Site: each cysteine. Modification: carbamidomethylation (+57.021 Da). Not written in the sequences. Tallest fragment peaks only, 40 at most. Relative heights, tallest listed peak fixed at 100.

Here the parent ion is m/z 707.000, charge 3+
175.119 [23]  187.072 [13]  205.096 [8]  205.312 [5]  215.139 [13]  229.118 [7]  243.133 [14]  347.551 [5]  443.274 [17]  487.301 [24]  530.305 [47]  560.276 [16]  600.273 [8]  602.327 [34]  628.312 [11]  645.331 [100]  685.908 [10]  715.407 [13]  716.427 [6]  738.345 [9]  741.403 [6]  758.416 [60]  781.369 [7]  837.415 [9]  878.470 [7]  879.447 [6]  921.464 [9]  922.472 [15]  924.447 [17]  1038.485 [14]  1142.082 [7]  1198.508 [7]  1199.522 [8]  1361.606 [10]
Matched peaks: 175.119 -> y1; 443.274 -> y3; 530.305 -> y4; 645.331 -> y5; 758.416 -> y6; 187.072 -> b2; 738.345 -> b7; 837.415 -> b8; 924.447 -> b9; 1038.485 -> b10; 1198.508 -> b11; 628.312 -> y5-NH3; 229.118 -> internal ID
Peptide call: GESVLHDVSNCYIDSPK[Carbamyl]R
Confidence in the match: fairly confident, 90%
Molecular formula: C88H139N27O32S
Calculated monoisotopic mass: 2117.9800 Da
Bond coverage: 11 of 17
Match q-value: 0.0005

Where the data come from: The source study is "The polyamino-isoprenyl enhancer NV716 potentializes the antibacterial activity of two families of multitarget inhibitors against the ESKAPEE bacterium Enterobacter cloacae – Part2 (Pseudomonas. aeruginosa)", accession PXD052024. The sample was sourced from Pseudomonas aeruginosa BWHPSA046. The sample: strain: PAO1; material: total cell lysate; extract: streptavidin enrichment of desthiobiotin-clicked proteins. Protease: trypsin. Acquired on Q Exactive Plus. Processing: isotope clusters collapsed and converted to charge 1; other peaks left as measured.